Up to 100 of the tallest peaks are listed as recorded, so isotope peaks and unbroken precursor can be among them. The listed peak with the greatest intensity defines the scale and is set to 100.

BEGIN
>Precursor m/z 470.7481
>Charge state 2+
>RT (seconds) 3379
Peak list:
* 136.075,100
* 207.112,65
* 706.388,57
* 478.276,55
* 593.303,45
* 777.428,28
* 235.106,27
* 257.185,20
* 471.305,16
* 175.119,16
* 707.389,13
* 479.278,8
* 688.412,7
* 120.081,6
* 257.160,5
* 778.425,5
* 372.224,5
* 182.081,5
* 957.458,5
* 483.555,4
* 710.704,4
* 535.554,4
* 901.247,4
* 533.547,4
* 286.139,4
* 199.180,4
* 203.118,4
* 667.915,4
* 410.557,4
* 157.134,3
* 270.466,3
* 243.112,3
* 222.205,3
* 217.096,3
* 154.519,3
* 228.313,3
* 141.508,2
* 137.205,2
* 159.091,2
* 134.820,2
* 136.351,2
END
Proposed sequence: YALDGFVR (near certain, 99%)
Modified residues: none | Monoisotopic mass: 939.4814 Da | Error: +0.2 ppm | Cleavages seen: 5 of 7 | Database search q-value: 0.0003 | From protein: Protein GrpE (grpE, A0A2K8UH96) | Precursor neutral mass: 939.482 Da | Residues the ladder does not order: G5-V7
Fragment matches:
175.119 y1+
478.276 y4+
593.303 y5+
706.388 y6+
777.428 y7+
235.106 b2+
257.160 y2-NH3+
217.096 b2-H2O+
207.112 a2+
286.139 internal LDG
120.081 imm F
136.075 imm Y
479.278 y4+ M+1
707.389 y6+ M+1
778.425 y7+ M+1

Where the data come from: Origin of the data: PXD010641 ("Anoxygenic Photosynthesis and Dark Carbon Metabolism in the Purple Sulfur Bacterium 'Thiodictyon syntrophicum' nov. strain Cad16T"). Taxon: Candidatus Thiodictyon syntrophicum str. Cad16. Recorded for this sample: strain: Cad16T; genome: GCA_002813775.1; material: cells from in situ dialysis bag culture; medium: autotrophic Pfennig's medium II; setting: Lake Cadagno chemocline, in situ. The proteins underwent trypsin digestion. The peptide ions were fragmented by HCD; the mass spectrometer was Q Exactive.